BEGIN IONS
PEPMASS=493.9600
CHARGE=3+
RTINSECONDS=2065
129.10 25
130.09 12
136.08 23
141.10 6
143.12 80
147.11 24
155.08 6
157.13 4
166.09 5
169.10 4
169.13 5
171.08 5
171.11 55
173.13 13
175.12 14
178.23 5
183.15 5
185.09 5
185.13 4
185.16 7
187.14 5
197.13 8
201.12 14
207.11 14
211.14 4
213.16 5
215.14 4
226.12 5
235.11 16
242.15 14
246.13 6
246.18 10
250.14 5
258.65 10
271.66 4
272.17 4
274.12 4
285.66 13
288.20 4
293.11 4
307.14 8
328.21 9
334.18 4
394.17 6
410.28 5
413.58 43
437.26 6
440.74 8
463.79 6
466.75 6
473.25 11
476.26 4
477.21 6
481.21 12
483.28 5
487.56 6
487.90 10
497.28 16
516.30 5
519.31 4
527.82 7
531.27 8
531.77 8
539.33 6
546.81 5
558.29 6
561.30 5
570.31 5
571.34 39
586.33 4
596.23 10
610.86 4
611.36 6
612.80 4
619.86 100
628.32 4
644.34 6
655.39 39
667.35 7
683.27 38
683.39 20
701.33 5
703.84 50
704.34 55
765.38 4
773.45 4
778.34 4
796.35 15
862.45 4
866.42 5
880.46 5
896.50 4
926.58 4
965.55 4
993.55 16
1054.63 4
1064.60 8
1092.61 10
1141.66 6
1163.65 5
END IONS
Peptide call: GLAPSQGRPGLSLVK
Match confidence: 99%
Mods: none
Theoretical neutral mass: 1478.8569 Da
Bond coverage: 7 of 14
Source protein: Collagen alpha-1(VI) chain (COL6A1, P12109)
Residues: 776-790
Precursor neutral mass: 1478.858 Da
Annotation:
619.86  y12++
143.12  a2
171.11  b2
413.58  y12+++
571.34  y11++
655.39  y13++
129.10  y1-H2O
147.11  y1
242.15  b3
130.09  y1-NH3
246.18  y2
527.82  y10++
1141.66  y11
437.26  y13+++
463.79  y9++
611.36  y12-H2O++ iso1
610.86  y12-H2O++
926.58  y9
519.31  y10-NH3++
215.14  y4-NH3++
1054.63  y10

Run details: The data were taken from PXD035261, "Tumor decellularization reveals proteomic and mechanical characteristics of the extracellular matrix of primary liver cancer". The specimen is from Homo sapiens. The enzyme used for digestion was trypsin. Fragment spectra were generated by HCD and measured on Orbitrap Fusion Lumos.